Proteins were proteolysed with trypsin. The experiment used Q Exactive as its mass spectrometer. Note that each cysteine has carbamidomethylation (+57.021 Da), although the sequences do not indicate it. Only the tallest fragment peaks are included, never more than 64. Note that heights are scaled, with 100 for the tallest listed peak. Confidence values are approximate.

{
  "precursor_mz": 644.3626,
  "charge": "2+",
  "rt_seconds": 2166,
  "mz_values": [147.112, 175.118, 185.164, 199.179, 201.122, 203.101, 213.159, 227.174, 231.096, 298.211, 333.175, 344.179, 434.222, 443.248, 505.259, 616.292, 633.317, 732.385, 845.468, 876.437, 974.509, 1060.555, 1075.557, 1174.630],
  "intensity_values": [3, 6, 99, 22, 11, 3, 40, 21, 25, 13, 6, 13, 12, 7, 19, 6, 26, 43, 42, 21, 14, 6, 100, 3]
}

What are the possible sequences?
IVTELVQATGEK
Confidence in the match: near certain, 99%
Alternatives: none

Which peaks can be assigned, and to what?
147.112 -> y1, 333.175 -> y3, 434.222 -> y4, 505.259 -> y5, 633.317 -> y6, 732.385 -> y7, 845.468 -> y8, 974.509 -> y9, 1075.557 -> y10, 1174.630 -> y11, 213.159 -> b2, 443.248 -> b4, 616.292 -> y6-NH3, 185.164 -> a2, 201.122 -> int VT, 203.101 -> int TE-CO, 231.096 -> int TE, 344.179 -> int TEL

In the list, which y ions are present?
y1, y3, y4, y5, y6, y7, y8, y9, y10 and y11.